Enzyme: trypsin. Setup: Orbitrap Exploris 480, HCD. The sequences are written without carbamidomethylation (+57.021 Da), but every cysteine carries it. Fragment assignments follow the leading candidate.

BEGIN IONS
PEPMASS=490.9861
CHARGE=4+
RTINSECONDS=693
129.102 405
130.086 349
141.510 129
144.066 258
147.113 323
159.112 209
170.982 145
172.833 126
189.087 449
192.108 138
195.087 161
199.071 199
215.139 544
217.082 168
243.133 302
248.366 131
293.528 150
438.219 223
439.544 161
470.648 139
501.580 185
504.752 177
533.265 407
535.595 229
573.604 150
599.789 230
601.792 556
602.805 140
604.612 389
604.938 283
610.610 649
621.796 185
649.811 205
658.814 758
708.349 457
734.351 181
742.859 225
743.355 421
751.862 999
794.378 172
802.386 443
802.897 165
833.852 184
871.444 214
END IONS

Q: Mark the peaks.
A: y1 +K (147.113); y7 (871.444); y8²⁺ +H (504.752); y9²⁺ +G (533.265); y10²⁺ +H (601.792); y11²⁺ +N (658.814); y11³⁺ (439.544); y12²⁺ +V (708.349); y13²⁺ +S (751.862); y13³⁺ (501.580); y14²⁺ +T (802.386); y15³⁺ +D (573.604); b2 +IE (243.133); y1-H2O (129.102); y1-NH3 (130.086); y11-H2O²⁺ (649.811); y13-H2O²⁺ (742.859); y13-NH3²⁺ (743.355); a2 (215.139); int. TS (189.087); int. HG (195.087); int. DT-H2O (199.071); int. DT (217.082)

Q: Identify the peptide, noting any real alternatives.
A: IEDTSVNHGHNTRHSEK
How sure: almost certain, 99%